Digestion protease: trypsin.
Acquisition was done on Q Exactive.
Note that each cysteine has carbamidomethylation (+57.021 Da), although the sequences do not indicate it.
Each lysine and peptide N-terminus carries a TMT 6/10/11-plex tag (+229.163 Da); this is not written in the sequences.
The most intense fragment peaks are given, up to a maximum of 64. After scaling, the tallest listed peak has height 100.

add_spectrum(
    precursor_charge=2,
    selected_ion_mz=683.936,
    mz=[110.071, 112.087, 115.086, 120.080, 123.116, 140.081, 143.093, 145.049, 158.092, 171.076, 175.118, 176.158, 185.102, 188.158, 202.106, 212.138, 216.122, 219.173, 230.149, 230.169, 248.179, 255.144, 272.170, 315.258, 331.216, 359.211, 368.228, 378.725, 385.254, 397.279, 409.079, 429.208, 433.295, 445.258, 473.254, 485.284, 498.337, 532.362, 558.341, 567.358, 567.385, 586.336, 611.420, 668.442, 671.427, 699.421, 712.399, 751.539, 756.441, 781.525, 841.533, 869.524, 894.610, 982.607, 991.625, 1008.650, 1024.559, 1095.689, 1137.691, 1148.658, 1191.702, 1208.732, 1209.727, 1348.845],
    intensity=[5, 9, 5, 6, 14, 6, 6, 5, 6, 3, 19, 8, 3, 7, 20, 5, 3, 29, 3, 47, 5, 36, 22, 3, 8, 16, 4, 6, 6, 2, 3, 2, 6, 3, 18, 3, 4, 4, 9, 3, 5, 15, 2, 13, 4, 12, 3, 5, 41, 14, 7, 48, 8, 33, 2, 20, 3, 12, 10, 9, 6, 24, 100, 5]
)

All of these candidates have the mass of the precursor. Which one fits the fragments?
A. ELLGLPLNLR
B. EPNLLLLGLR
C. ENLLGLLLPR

Option C, ENLLGLLLPR.

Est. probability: 0.99
Fragment matches: R-NH3 immonium = 112.09, y_1-NH3 = 158.09, y_1 = 175.12, tag ion = 230.17, y_2-NH3 = 255.14, y_2 = 272.17, a_1 = 331.22, b_1 = 359.21, y_3-NH3 = 368.23, y_3 = 385.25, int. LLGL = 397.28, a_2 = 445.26, b_2 = 473.25, y_4 = 498.34, a_3 = 558.34, b_3 = 586.34, y_5 = 611.42, y_6 = 668.44, a_4 = 671.43, b_4 = 699.42, b_5 = 756.44, y_7 = 781.53, a_6 = 841.53, b_6 = 869.52, y_8 = 894.61, b_7 = 982.61, y_9-NH3 = 991.63, y_9 = 1008.65, b_8 = 1095.69